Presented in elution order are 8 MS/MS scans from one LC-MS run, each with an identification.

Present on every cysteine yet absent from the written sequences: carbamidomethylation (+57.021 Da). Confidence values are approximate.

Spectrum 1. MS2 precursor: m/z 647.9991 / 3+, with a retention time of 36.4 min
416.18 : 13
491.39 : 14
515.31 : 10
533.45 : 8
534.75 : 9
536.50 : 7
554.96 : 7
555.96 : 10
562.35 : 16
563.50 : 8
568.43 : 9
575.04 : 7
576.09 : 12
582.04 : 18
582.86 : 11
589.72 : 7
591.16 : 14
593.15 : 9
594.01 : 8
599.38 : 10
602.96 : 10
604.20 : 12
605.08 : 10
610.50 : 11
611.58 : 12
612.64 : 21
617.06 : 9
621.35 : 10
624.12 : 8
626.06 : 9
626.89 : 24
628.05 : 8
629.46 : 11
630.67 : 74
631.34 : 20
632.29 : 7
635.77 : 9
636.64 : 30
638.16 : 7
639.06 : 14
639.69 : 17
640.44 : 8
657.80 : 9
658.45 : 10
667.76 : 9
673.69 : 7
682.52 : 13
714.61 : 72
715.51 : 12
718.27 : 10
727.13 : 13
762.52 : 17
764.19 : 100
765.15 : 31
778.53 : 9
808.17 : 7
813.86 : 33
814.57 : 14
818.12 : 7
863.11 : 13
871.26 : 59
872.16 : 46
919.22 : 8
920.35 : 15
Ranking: {"NSDVVLENGHVAGNVYVR": 0.98}
PTMs: none
Precursor error: +2.6 ppm
Bond coverage: 6 of 17
Peak labels:
416.18 : 13 "b4"
491.39 : 14 "unassigned"
515.31 : 10 "b5"
533.45 : 8 "b10²⁺"
534.75 : 9 "unassigned"
536.50 : 7 "unassigned"
554.96 : 7 "unassigned"
555.96 : 10 "unassigned"
562.35 : 16 "unassigned"
563.50 : 8 "unassigned"
568.43 : 9 "unassigned"
575.04 : 7 "unassigned"
576.09 : 12 "unassigned"
582.04 : 18 "unassigned"
582.86 : 11 "unassigned"
589.72 : 7 "unassigned"
591.16 : 14 "unassigned"
593.15 : 9 "unassigned"
594.01 : 8 "unassigned"
599.38 : 10 "unassigned"
602.96 : 10 "unassigned"
604.20 : 12 "unassigned"
605.08 : 10 "unassigned"
610.50 : 11 "unassigned"
611.58 : 12 "unassigned"
612.64 : 21 "unassigned"
617.06 : 9 "unassigned"
621.35 : 10 "unassigned"
624.12 : 8 "unassigned"
626.06 : 9 "unassigned"
626.89 : 24 "unassigned"
628.05 : 8 "unassigned"
629.46 : 11 "unassigned"
630.67 : 74 "unassigned"
631.34 : 20 "unassigned"
632.29 : 7 "unassigned"
635.77 : 9 "unassigned"
636.64 : 30 "unassigned"
638.16 : 7 "unassigned"
639.06 : 14 "unassigned"
639.69 : 17 "unassigned"
640.44 : 8 "unassigned"
657.80 : 9 "y12²⁺"
658.45 : 10 "unassigned"
667.76 : 9 "unassigned"
673.69 : 7 "unassigned"
682.52 : 13 "unassigned"
714.61 : 72 "y13²⁺"
715.51 : 12 "unassigned"
718.27 : 10 "unassigned"
727.13 : 13 "unassigned"
762.52 : 17 "unassigned"
764.19 : 100 "y14²⁺"
765.15 : 31 "unassigned"
778.53 : 9 "y7"
808.17 : 7 "unassigned"
813.86 : 33 "y15²⁺"
814.57 : 14 "unassigned"
818.12 : 7 "unassigned"
863.11 : 13 "unassigned"
871.26 : 59 "y16²⁺ or b8"
872.16 : 46 "unassigned"
919.22 : 8 "unassigned"
920.35 : 15 "unassigned"

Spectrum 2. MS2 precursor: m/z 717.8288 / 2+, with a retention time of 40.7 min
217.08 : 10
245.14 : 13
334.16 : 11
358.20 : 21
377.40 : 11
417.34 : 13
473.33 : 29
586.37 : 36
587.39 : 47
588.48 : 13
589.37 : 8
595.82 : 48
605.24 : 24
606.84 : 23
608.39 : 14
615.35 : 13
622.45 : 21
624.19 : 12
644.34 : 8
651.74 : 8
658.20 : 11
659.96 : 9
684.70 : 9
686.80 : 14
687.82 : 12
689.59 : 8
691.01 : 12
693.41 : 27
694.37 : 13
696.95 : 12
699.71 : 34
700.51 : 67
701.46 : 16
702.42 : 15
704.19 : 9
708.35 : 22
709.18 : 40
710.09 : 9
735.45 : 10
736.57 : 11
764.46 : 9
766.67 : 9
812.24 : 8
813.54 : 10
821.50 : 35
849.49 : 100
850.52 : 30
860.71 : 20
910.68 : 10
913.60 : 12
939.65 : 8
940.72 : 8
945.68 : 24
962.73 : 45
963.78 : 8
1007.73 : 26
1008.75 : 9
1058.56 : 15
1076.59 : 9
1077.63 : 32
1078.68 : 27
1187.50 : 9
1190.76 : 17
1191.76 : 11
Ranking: {"DELDIDEDLETK": 0.99}
PTMs: none
Precursor error: +1.5 ppm
Bond coverage: 6 of 11
Peak labels:
217.08 : 10 "unassigned"
245.14 : 13 "b2"
334.16 : 11 "unassigned"
358.20 : 21 "b3"
377.40 : 11 "y3"
417.34 : 13 "unassigned"
473.33 : 29 "b4"
586.37 : 36 "b5"
587.39 : 47 "unassigned"
588.48 : 13 "unassigned"
589.37 : 8 "unassigned"
595.82 : 48 "y10²⁺"
605.24 : 24 "unassigned"
606.84 : 23 "unassigned"
608.39 : 14 "unassigned"
615.35 : 13 "unassigned"
622.45 : 21 "unassigned"
624.19 : 12 "unassigned"
644.34 : 8 "unassigned"
651.74 : 8 "unassigned"
658.20 : 11 "unassigned"
659.96 : 9 "unassigned"
684.70 : 9 "unassigned"
686.80 : 14 "unassigned"
687.82 : 12 "unassigned"
689.59 : 8 "unassigned"
691.01 : 12 "unassigned"
693.41 : 27 "unassigned"
694.37 : 13 "unassigned"
696.95 : 12 "unassigned"
699.71 : 34 "unassigned"
700.51 : 67 "unassigned"
701.46 : 16 "unassigned"
702.42 : 15 "unassigned"
704.19 : 9 "unassigned"
708.35 : 22 "unassigned"
709.18 : 40 "parent-H2O²⁺"
710.09 : 9 "unassigned"
735.45 : 10 "unassigned"
736.57 : 11 "unassigned"
764.46 : 9 "unassigned"
766.67 : 9 "unassigned"
812.24 : 8 "unassigned"
813.54 : 10 "unassigned"
821.50 : 35 "unassigned"
849.49 : 100 "y7"
850.52 : 30 "y7 M+1"
860.71 : 20 "unassigned"
910.68 : 10 "unassigned"
913.60 : 12 "unassigned"
939.65 : 8 "unassigned"
940.72 : 8 "unassigned"
945.68 : 24 "unassigned"
962.73 : 45 "y8"
963.78 : 8 "y8 M+1"
1007.73 : 26 "unassigned"
1008.75 : 9 "unassigned"
1058.56 : 15 "b9"
1076.59 : 9 "unassigned"
1077.63 : 32 "y9"
1078.68 : 27 "y9 M+1"
1187.50 : 9 "b10"
1190.76 : 17 "y10"
1191.76 : 11 "y10 M+1"

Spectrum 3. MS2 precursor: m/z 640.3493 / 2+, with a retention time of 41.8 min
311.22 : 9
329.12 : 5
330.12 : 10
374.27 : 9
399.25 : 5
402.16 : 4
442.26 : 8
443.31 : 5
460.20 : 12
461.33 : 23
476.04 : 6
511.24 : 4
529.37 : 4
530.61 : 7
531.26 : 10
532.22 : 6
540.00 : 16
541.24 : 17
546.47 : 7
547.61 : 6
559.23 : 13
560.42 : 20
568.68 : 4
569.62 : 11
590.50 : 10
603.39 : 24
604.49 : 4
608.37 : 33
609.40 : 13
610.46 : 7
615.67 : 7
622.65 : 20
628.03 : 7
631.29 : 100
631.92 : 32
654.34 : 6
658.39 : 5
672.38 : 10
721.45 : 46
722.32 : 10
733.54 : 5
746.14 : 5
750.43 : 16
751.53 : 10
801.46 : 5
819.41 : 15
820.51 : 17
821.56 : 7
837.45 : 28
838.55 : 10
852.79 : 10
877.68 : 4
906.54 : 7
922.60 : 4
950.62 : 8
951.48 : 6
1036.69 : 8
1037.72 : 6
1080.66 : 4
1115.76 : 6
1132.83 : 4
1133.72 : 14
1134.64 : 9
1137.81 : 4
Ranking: {"AATDTVLFSGAVK": 0.99}
PTMs: none
Precursor error: +1.6 ppm
Bond coverage: 8 of 12
Peak labels:
311.22 : 9 "unassigned"
329.12 : 5 "unassigned"
330.12 : 10 "unassigned"
374.27 : 9 "y4"
399.25 : 5 "unassigned"
402.16 : 4 "unassigned"
442.26 : 8 "b5-H2O"
443.31 : 5 "unassigned"
460.20 : 12 "b5"
461.33 : 23 "y5"
476.04 : 6 "unassigned"
511.24 : 4 "unassigned"
529.37 : 4 "unassigned"
530.61 : 7 "unassigned"
531.26 : 10 "a6"
532.22 : 6 "unassigned"
540.00 : 16 "unassigned"
541.24 : 17 "b6-H2O"
546.47 : 7 "unassigned"
547.61 : 6 "unassigned"
559.23 : 13 "b6"
560.42 : 20 "unassigned"
568.68 : 4 "unassigned"
569.62 : 11 "y11²⁺"
590.50 : 10 "unassigned"
603.39 : 24 "unassigned"
604.49 : 4 "unassigned"
608.37 : 33 "y6"
609.40 : 13 "y6 M+1"
610.46 : 7 "unassigned"
615.67 : 7 "unassigned"
622.65 : 20 "unassigned"
628.03 : 7 "unassigned"
631.29 : 100 "parent-H2O²⁺"
631.92 : 32 "unassigned"
654.34 : 6 "b7-H2O"
658.39 : 5 "unassigned"
672.38 : 10 "b7"
721.45 : 46 "y7"
722.32 : 10 "y7 M+1"
733.54 : 5 "unassigned"
746.14 : 5 "unassigned"
750.43 : 16 "unassigned"
751.53 : 10 "unassigned"
801.46 : 5 "b8-H2O"
819.41 : 15 "b8"
820.51 : 17 "y8"
821.56 : 7 "y8 M+1"
837.45 : 28 "unassigned"
838.55 : 10 "unassigned"
852.79 : 10 "unassigned"
877.68 : 4 "unassigned"
906.54 : 7 "b9"
922.60 : 4 "unassigned"
950.62 : 8 "unassigned"
951.48 : 6 "unassigned"
1036.69 : 8 "y10"
1037.72 : 6 "y10 M+1"
1080.66 : 4 "unassigned"
1115.76 : 6 "unassigned"
1132.83 : 4 "unassigned"
1133.72 : 14 "b12"
1134.64 : 9 "b12 M+1"
1137.81 : 4 "unassigned"

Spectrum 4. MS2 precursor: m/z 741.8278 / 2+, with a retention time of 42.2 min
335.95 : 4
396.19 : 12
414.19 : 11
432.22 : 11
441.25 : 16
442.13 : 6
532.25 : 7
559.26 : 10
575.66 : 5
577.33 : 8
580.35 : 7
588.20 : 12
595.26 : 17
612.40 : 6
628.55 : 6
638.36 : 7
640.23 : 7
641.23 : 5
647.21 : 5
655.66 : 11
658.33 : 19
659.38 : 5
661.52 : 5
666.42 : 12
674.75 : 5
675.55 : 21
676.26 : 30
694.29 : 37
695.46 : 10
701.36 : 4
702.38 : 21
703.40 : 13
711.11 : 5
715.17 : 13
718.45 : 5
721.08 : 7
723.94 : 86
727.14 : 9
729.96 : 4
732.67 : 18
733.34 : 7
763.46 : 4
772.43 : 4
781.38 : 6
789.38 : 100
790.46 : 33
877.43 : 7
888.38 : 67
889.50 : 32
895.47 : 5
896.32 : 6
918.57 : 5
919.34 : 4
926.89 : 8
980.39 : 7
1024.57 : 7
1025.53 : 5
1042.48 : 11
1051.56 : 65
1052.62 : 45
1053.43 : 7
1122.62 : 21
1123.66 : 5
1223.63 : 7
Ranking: {"DGSTAYVSNFGLHD": 0.99}
PTMs: none
Precursor error: -0.8 ppm
Bond coverage: 8 of 13
Peak labels:
335.95 : 4 "unassigned"
396.19 : 12 "unassigned"
414.19 : 11 "b5-H2O"
432.22 : 11 "b5"
441.25 : 16 "y4"
442.13 : 6 "y4 M+1"
532.25 : 7 "unassigned"
559.26 : 10 "unassigned"
575.66 : 5 "unassigned"
577.33 : 8 "b6-H2O"
580.35 : 7 "unassigned"
588.20 : 12 "y5"
595.26 : 17 "b6"
612.40 : 6 "y11²⁺"
628.55 : 6 "unassigned"
638.36 : 7 "unassigned"
640.23 : 7 "unassigned"
641.23 : 5 "unassigned"
647.21 : 5 "unassigned"
655.66 : 11 "unassigned"
658.33 : 19 "unassigned"
659.38 : 5 "unassigned"
661.52 : 5 "unassigned"
666.42 : 12 "a7 or b13-H2O²⁺"
674.75 : 5 "unassigned"
675.55 : 21 "b13²⁺ or y13-H2O²⁺"
676.26 : 30 "b7-H2O"
694.29 : 37 "b7"
695.46 : 10 "b7 M+1"
701.36 : 4 "unassigned"
702.38 : 21 "y6"
703.40 : 13 "unassigned"
711.11 : 5 "unassigned"
715.17 : 13 "unassigned"
718.45 : 5 "unassigned"
721.08 : 7 "unassigned"
723.94 : 86 "unassigned"
727.14 : 9 "unassigned"
729.96 : 4 "unassigned"
732.67 : 18 "parent-H2O²⁺"
733.34 : 7 "unassigned"
763.46 : 4 "b8-H2O"
772.43 : 4 "y7-NH3"
781.38 : 6 "b8"
789.38 : 100 "y7"
790.46 : 33 "y7 M+1"
877.43 : 7 "b9-H2O"
888.38 : 67 "y8"
889.50 : 32 "y8 M+1"
895.47 : 5 "b9"
896.32 : 6 "unassigned"
918.57 : 5 "unassigned"
919.34 : 4 "unassigned"
926.89 : 8 "unassigned"
980.39 : 7 "unassigned"
1024.57 : 7 "b10-H2O"
1025.53 : 5 "unassigned"
1042.48 : 11 "b10"
1051.56 : 65 "y9"
1052.62 : 45 "y9 M+1"
1053.43 : 7 "unassigned"
1122.62 : 21 "y10"
1123.66 : 5 "y10 M+1"
1223.63 : 7 "y11"

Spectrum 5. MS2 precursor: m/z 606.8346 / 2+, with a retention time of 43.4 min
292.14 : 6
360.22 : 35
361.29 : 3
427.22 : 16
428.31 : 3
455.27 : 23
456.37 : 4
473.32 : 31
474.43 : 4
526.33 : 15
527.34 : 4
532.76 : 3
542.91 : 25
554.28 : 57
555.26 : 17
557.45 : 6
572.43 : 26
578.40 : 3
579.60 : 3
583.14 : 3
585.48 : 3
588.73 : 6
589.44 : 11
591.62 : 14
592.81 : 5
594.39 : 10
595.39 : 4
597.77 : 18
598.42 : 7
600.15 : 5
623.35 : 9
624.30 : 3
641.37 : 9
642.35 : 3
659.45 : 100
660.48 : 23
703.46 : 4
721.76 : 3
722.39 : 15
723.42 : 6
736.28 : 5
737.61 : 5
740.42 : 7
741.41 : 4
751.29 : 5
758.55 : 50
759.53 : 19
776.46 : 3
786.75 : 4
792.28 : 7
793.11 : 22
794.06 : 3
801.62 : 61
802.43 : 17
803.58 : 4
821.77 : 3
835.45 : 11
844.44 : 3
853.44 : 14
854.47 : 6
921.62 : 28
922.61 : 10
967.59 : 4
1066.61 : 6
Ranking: {"AGYYVSVINVK": 0.99}
PTMs: none
Precursor error: -0.3 ppm
Bond coverage: 8 of 10
Peak labels:
292.14 : 6 "b3"
360.22 : 35 "y3"
361.29 : 3 "y3 M+1"
427.22 : 16 "a4"
428.31 : 3 "unassigned"
455.27 : 23 "b4"
456.37 : 4 "unassigned"
473.32 : 31 "y4"
474.43 : 4 "y4 M+1"
526.33 : 15 "a5"
527.34 : 4 "unassigned"
532.76 : 3 "unassigned"
542.91 : 25 "y9²⁺"
554.28 : 57 "b5"
555.26 : 17 "b5 M+1"
557.45 : 6 "unassigned"
572.43 : 26 "y5"
578.40 : 3 "unassigned"
579.60 : 3 "unassigned"
583.14 : 3 "unassigned"
585.48 : 3 "unassigned"
588.73 : 6 "unassigned"
589.44 : 11 "unassigned"
591.62 : 14 "unassigned"
592.81 : 5 "unassigned"
594.39 : 10 "unassigned"
595.39 : 4 "unassigned"
597.77 : 18 "parent-H2O²⁺"
598.42 : 7 "unassigned"
600.15 : 5 "unassigned"
623.35 : 9 "b6-H2O"
624.30 : 3 "b6-H2O M+1"
641.37 : 9 "b6"
642.35 : 3 "unassigned"
659.45 : 100 "y6"
660.48 : 23 "y6 M+1"
703.46 : 4 "unassigned"
721.76 : 3 "unassigned"
722.39 : 15 "b7-H2O"
723.42 : 6 "b7-H2O M+1"
736.28 : 5 "unassigned"
737.61 : 5 "unassigned"
740.42 : 7 "b7"
741.41 : 4 "unassigned"
751.29 : 5 "unassigned"
758.55 : 50 "y7"
759.53 : 19 "y7 M+1"
776.46 : 3 "unassigned"
786.75 : 4 "unassigned"
792.28 : 7 "unassigned"
793.11 : 22 "unassigned"
794.06 : 3 "unassigned"
801.62 : 61 "unassigned"
802.43 : 17 "unassigned"
803.58 : 4 "unassigned"
821.77 : 3 "unassigned"
835.45 : 11 "b8-H2O"
844.44 : 3 "unassigned"
853.44 : 14 "b8"
854.47 : 6 "b8 M+1"
921.62 : 28 "y8"
922.61 : 10 "y8 M+1"
967.59 : 4 "b9"
1066.61 : 6 "unassigned"

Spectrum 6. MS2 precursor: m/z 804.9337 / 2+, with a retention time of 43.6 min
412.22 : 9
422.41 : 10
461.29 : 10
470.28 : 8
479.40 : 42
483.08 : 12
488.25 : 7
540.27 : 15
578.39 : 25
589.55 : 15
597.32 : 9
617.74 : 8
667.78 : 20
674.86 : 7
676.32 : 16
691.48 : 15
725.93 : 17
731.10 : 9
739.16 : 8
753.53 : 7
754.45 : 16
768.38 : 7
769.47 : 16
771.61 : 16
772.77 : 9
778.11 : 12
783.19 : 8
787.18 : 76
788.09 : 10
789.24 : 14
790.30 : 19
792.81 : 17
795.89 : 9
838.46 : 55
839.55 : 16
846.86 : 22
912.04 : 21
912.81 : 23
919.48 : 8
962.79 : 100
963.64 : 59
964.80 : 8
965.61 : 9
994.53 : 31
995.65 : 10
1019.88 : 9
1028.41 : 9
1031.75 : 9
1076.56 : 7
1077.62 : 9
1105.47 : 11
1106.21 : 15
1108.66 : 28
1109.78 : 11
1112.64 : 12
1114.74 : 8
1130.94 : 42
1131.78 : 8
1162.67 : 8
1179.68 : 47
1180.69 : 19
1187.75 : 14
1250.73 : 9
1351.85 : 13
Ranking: {"SAVTAANGVFLVGSSTK": 0.99}
PTMs: none
Precursor error: +0.6 ppm
Bond coverage: 11 of 16
Peak labels:
412.22 : 9 "b5-H2O"
422.41 : 10 "y4"
461.29 : 10 "y5-H2O"
470.28 : 8 "unassigned"
479.40 : 42 "y5"
483.08 : 12 "unassigned"
488.25 : 7 "unassigned"
540.27 : 15 "unassigned"
578.39 : 25 "y6"
589.55 : 15 "unassigned"
597.32 : 9 "b7-H2O"
617.74 : 8 "unassigned"
667.78 : 20 "unassigned"
674.86 : 7 "unassigned"
676.32 : 16 "unassigned"
691.48 : 15 "y7"
725.93 : 17 "y15²⁺"
731.10 : 9 "unassigned"
739.16 : 8 "unassigned"
753.53 : 7 "b9-H2O"
754.45 : 16 "b9-NH3"
768.38 : 7 "unassigned"
769.47 : 16 "unassigned"
771.61 : 16 "b9"
772.77 : 9 "b9 M+1"
778.11 : 12 "unassigned"
783.19 : 8 "unassigned"
787.18 : 76 "unassigned"
788.09 : 10 "unassigned"
789.24 : 14 "unassigned"
790.30 : 19 "unassigned"
792.81 : 17 "unassigned"
795.89 : 9 "parent-H2O²⁺"
838.46 : 55 "y8"
839.55 : 16 "y8 M+1"
846.86 : 22 "unassigned"
912.04 : 21 "unassigned"
912.81 : 23 "unassigned"
919.48 : 8 "y9-H2O"
962.79 : 100 "unassigned"
963.64 : 59 "unassigned"
964.80 : 8 "unassigned"
965.61 : 9 "unassigned"
994.53 : 31 "y10"
995.65 : 10 "y10 M+1"
1019.88 : 9 "unassigned"
1028.41 : 9 "unassigned"
1031.75 : 9 "b11"
1076.56 : 7 "unassigned"
1077.62 : 9 "unassigned"
1105.47 : 11 "unassigned"
1106.21 : 15 "unassigned"
1108.66 : 28 "y11"
1109.78 : 11 "y11 M+1"
1112.64 : 12 "b12-H2O"
1114.74 : 8 "unassigned"
1130.94 : 42 "b12"
1131.78 : 8 "b12 M+1"
1162.67 : 8 "y12-NH3"
1179.68 : 47 "y12"
1180.69 : 19 "y12 M+1"
1187.75 : 14 "b13"
1250.73 : 9 "y13"
1351.85 : 13 "y14"

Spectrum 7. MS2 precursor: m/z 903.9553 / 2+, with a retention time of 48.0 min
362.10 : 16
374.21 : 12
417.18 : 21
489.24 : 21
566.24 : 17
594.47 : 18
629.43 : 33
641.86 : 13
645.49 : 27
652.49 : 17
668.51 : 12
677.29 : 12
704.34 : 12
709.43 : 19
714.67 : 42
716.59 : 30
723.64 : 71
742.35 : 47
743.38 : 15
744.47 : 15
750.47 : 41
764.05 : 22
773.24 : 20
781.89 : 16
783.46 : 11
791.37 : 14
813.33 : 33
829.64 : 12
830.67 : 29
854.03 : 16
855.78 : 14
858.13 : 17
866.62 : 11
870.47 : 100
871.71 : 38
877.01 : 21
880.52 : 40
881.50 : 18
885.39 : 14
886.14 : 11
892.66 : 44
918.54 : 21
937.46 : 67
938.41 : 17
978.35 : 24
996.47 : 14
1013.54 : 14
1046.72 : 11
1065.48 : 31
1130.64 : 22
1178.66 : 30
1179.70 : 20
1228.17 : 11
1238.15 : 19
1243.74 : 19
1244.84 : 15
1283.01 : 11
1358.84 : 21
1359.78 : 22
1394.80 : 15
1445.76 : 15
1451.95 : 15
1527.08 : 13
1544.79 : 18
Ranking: {"LIEGSELKPYLDSVDE": 0.99}
PTMs: none
Precursor error: +1.4 ppm
Bond coverage: 11 of 15
Peak labels:
362.10 : 16 "y3"
374.21 : 12 "unassigned"
417.18 : 21 "unassigned"
489.24 : 21 "unassigned"
566.24 : 17 "unassigned"
594.47 : 18 "unassigned"
629.43 : 33 "b6"
641.86 : 13 "unassigned"
645.49 : 27 "unassigned"
652.49 : 17 "unassigned"
668.51 : 12 "unassigned"
677.29 : 12 "y6"
704.34 : 12 "unassigned"
709.43 : 19 "unassigned"
714.67 : 42 "unassigned"
716.59 : 30 "unassigned"
723.64 : 71 "b13²⁺"
742.35 : 47 "b7"
743.38 : 15 "b7 M+1"
744.47 : 15 "unassigned"
750.47 : 41 "unassigned"
764.05 : 22 "unassigned"
773.24 : 20 "unassigned"
781.89 : 16 "unassigned"
783.46 : 11 "unassigned"
791.37 : 14 "unassigned"
813.33 : 33 "unassigned"
829.64 : 12 "unassigned"
830.67 : 29 "b15²⁺"
854.03 : 16 "unassigned"
855.78 : 14 "unassigned"
858.13 : 17 "unassigned"
866.62 : 11 "unassigned"
870.47 : 100 "b8"
871.71 : 38 "unassigned"
877.01 : 21 "unassigned"
880.52 : 40 "unassigned"
881.50 : 18 "unassigned"
885.39 : 14 "unassigned"
886.14 : 11 "unassigned"
892.66 : 44 "unassigned"
918.54 : 21 "unassigned"
937.46 : 67 "y8"
938.41 : 17 "y8 M+1"
978.35 : 24 "unassigned"
996.47 : 14 "unassigned"
1013.54 : 14 "unassigned"
1046.72 : 11 "unassigned"
1065.48 : 31 "y9"
1130.64 : 22 "b10"
1178.66 : 30 "y10"
1179.70 : 20 "y10 M+1"
1228.17 : 11 "unassigned"
1238.15 : 19 "unassigned"
1243.74 : 19 "b11"
1244.84 : 15 "b11 M+1"
1283.01 : 11 "unassigned"
1358.84 : 21 "b12"
1359.78 : 22 "b12 M+1"
1394.80 : 15 "y12"
1445.76 : 15 "b13"
1451.95 : 15 "y13"
1527.08 : 13 "unassigned"
1544.79 : 18 "b14"

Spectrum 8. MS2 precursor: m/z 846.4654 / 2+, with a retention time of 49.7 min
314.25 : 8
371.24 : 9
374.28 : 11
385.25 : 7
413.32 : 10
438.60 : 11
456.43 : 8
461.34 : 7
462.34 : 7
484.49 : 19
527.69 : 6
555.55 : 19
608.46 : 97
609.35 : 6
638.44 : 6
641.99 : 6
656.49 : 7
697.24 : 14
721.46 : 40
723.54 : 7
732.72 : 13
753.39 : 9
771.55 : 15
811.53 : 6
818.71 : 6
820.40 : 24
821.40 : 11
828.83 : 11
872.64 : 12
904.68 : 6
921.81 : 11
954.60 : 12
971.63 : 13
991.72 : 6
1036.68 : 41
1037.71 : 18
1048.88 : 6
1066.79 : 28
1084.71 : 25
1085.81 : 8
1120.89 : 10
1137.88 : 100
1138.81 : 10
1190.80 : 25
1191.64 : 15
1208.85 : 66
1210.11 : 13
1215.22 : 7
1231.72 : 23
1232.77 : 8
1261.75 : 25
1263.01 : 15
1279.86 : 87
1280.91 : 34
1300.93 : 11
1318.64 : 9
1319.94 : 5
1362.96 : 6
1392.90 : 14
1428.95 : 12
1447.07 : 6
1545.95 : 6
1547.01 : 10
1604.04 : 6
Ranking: {"VEAIAATDTVLFSGAVK": 0.99}
PTMs: none
Precursor error: +1.2 ppm
Bond coverage: 13 of 16
Peak labels:
314.25 : 8 "unassigned"
371.24 : 9 "unassigned"
374.28 : 11 "y4"
385.25 : 7 "a4"
413.32 : 10 "b4"
438.60 : 11 "unassigned"
456.43 : 8 "a5"
461.34 : 7 "y5"
462.34 : 7 "unassigned"
484.49 : 19 "b5"
527.69 : 6 "unassigned"
555.55 : 19 "b6"
608.46 : 97 "y6"
609.35 : 6 "y6 M+1"
638.44 : 6 "b7-H2O"
641.99 : 6 "unassigned"
656.49 : 7 "b7"
697.24 : 14 "y14²⁺"
721.46 : 40 "y7"
723.54 : 7 "y15-H2O²⁺"
732.72 : 13 "y15²⁺"
753.39 : 9 "b8-H2O"
771.55 : 15 "b8"
811.53 : 6 "unassigned"
818.71 : 6 "unassigned"
820.40 : 24 "y8"
821.40 : 11 "y8 M+1"
828.83 : 11 "unassigned"
872.64 : 12 "b9"
904.68 : 6 "y9-NH3"
921.81 : 11 "y9"
954.60 : 12 "unassigned"
971.63 : 13 "b10"
991.72 : 6 "unassigned"
1036.68 : 41 "y10"
1037.71 : 18 "y10 M+1"
1048.88 : 6 "unassigned"
1066.79 : 28 "b11-H2O"
1084.71 : 25 "b11"
1085.81 : 8 "b11 M+1"
1120.89 : 10 "unassigned"
1137.88 : 100 "y11"
1138.81 : 10 "y11 M+1"
1190.80 : 25 "y12-H2O"
1191.64 : 15 "y12-H2O M+1"
1208.85 : 66 "y12"
1210.11 : 13 "unassigned"
1215.22 : 7 "unassigned"
1231.72 : 23 "b12"
1232.77 : 8 "b12 M+1"
1261.75 : 25 "y13-H2O"
1263.01 : 15 "unassigned"
1279.86 : 87 "y13"
1280.91 : 34 "y13 M+1"
1300.93 : 11 "b13-H2O"
1318.64 : 9 "b13"
1319.94 : 5 "unassigned"
1362.96 : 6 "unassigned"
1392.90 : 14 "y14"
1428.95 : 12 "b15-H2O"
1447.07 : 6 "unassigned"
1545.95 : 6 "b16"
1547.01 : 10 "unassigned"
1604.04 : 6 "unassigned"

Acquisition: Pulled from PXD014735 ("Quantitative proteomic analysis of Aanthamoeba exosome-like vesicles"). The material is from Acanthamoeba castellanii. The study characterises extracellular vesicles released by the free-living amoeba Acanthamoeba castellanii and tests their effects on host cells. Vesicles purified from culture supernatant were profiled by label-free LC-MS/MS proteomics in a single run. Recorded for this sample: strain: ATCC 30010; material: extracellular vesicles from culture supernatant; medium: PYG medium (proteose peptone yeast extract glucose); extract: exosome-like vesicle protein, trypsin digest, desalted. Proteolytic enzyme: trypsin. Fragmentation was carried out by CID, with LTQ Orbitrap as the instrument. MS2 resolution: low (0.5 m/z tolerance).